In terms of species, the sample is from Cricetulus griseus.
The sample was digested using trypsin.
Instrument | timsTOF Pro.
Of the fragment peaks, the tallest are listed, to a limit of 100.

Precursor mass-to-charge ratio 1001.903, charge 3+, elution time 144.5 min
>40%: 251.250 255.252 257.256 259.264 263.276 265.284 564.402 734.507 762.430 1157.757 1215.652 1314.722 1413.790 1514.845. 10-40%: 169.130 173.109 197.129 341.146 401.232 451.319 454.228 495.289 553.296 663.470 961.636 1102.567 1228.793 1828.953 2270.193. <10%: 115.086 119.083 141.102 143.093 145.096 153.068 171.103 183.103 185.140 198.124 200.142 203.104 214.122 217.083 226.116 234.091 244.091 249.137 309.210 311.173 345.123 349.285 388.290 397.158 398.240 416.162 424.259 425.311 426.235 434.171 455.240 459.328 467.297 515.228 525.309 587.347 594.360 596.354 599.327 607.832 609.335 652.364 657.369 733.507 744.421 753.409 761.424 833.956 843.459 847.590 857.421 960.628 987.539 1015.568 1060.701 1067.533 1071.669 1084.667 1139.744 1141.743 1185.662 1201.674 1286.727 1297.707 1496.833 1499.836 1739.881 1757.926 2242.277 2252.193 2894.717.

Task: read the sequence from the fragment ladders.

Precursor record: m/z 1001.903 | charge 3+ | neutral mass 3002.687 Da.

y ions in order from the C-terminus, measured from water plus a proton (19.018):
y1 451.319: +432.301 = K(+304.21)
y2 564.402: +113.083 = L/I
y3 663.470: +99.068 = V
y4 734.507: +71.037 = A
y5 847.590: +113.083 = L/I
y6 961.636: +114.046 = N
y7 1060.701: +99.065 = V
y8 1157.757: +97.056 = P
y9 1228.793: +71.036 = A
y 2242.277: +1013.484 = a gap, not read here
Gap between the last y ion and the whole peptide (MH+): 761.42 = a gap, not read here

b ions in order from the N-terminus, measured from a proton (1.007):
b 762.430: +761.423 = a gap, not read here
b 987.539: +225.109 = a gap that fits P + Q (order open)
b 1102.567: +115.028 = D
b 1215.652: +113.085 = L/I
b 1314.722: +99.070 = V
b 1413.790: +99.068 = V
b 1514.845: +101.055 = T
b 2270.193: +755.348 = a gap, not read here

Joining the ladders at b 1514.845 and y 1228.793: 261.06 = a gap that fits C(+57.02) + T, or M(+15.99) + N (order open)

Partial sequence: <761.423><225.109>DLVVT<261.06>APVNLAVLK[+304.2071]. Mass does not tell L from I, so L stands for either.

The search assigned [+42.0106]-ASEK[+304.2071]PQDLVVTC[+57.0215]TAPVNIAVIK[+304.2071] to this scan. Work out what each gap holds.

- [+42.0106]-ASEK[+304.2071]: calculated 761.424, observed 761.423
- PQ: calculated 225.111, observed 225.109
- C[+57.0215]T: calculated 261.078, observed 261.06
Total: 3002.697 Da calculated, 3002.687 Da from the precursor.

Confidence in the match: very strong
Annotation: 451.32 = y1 +K[+304.2071], 564.40 = y2 +I, 663.47 = y3 +V, 734.51 = y4 +A, 847.59 = y5 +I, 961.64 = y6 +N, 1060.70 = y7 +V, 1157.76 = y8 +P, 1228.79 = y9 +A, 2242.28 = y18, 762.43 = b4, 987.54 = b6 +PQ, 1102.57 = b7 +D, 1215.65 = b8 +L, 1314.72 = b9 +V, 1413.79 = b10 +V, 1514.85 = b11 +T, 2270.19 = b18, 744.42 = b4-18, 599.33 = b8-18(2+), 1496.83 = b11-18, 1828.95 = b14-18, 2252.19 = b18-18, 1286.73 = a9, 197.13 = internal-PV, 198.12 = internal-PQ-28, 217.08 = internal-SE, 226.12 = internal-PQ, 244.09 = internal-QD, 311.17 = internal-PVN, 341.15 = internal-PQD, 398.24 = internal-VNIA, 434.17 = internal-TC[+57.0215]TA, 454.23 = internal-PQDL, 495.29 = internal-PVNIA, 553.30 = internal-PQDLV, 594.36 = internal-PVNIAV, 652.36 = internal-PQDLVV